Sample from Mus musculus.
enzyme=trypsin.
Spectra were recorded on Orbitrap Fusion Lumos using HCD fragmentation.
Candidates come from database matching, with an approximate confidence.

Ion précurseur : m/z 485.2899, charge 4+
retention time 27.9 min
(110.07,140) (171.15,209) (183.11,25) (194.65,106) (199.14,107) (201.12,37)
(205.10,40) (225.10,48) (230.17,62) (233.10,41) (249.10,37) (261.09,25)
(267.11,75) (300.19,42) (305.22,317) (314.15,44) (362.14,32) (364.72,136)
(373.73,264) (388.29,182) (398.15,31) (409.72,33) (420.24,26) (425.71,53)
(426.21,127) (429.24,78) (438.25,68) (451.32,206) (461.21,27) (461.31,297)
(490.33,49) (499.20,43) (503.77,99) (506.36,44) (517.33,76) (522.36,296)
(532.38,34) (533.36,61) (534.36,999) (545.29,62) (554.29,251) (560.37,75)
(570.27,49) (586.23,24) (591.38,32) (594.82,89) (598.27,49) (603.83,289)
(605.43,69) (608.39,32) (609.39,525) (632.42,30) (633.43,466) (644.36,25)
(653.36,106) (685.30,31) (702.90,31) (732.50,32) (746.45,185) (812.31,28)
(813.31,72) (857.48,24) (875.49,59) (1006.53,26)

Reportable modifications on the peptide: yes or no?
Yes. Modification entry: a TMTpro tag on K2 and a TMTpro tag on K12.

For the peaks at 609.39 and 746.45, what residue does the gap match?
Subtraction gives 137.06, which matches the residue mass of histidine (H) (137.06).

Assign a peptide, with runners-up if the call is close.
TK[TMTpro]VVVTMEHSAK[TMTpro] 0.99

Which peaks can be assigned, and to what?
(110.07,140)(imm H) (171.15,209)(internal VV-CO) (183.11,25)(internal VT-H2O) (194.65,106)(?) (199.14,107)(internal VV) (201.12,37)(internal VT)
(205.10,40)(internal TM-CO) (225.10,48)(internal HS) (230.17,62)(?) (233.10,41)(internal TM) (249.10,37)(internal EH-H2O) (261.09,25)(internal ME)
(267.11,75)(internal EH) (300.19,42)(internal VVT) (305.22,317)(cleaved tag) (314.15,44)(?) (362.14,32)(internal TME) (364.72,136)(y4-H2O^2)
(373.73,264)(y4^2) (388.29,182)(?) (398.15,31)(internal MEH) (409.72,33)(?) (420.24,26)(?) (425.71,53)(?)
(426.21,127)(?) (429.24,78)(y5-H2O^2) (438.25,68)(y5^2) (451.32,206)(y1) (461.21,27)(internal VTME) (461.31,297)(?)
(490.33,49)(?) (499.20,43)(internal TMEH) (503.77,99)(y6^2) (506.36,44)(a2) (517.33,76)(b2-NH3) (522.36,296)(y2)
(532.38,34)(internal K[TMTpro]V) (533.36,61)(?) (534.36,999)(b2) (545.29,62)(y7-H2O^2) (554.29,251)(y7^2) (560.37,75)(?)
(570.27,49)(?) (586.23,24)(?) (591.38,32)(y3-H2O) (594.82,89)(y8-H2O^2) (598.27,49)(?) (603.83,289)(y8^2)
(605.43,69)(a3) (608.39,32)(?) (609.39,525)(y3) (632.42,30)(?) (633.43,466)(b3) (644.36,25)(y9-H2O^2)
(653.36,106)(y9^2) (685.30,31)(?) (702.90,31)(y10^2) (732.50,32)(b4) (746.45,185)(y4) (812.31,28)(?)
(813.31,72)(?) (857.48,24)(y5-H2O) (875.49,59)(y5) (1006.53,26)(y6)

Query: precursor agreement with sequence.
Computed m/z 485.2889, giving +2.1 ppm error.

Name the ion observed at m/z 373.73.
m/z 373.73: y4^2, the last 4 residues (HSAK), charge 2+.

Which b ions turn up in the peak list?
b2, b3 and b4.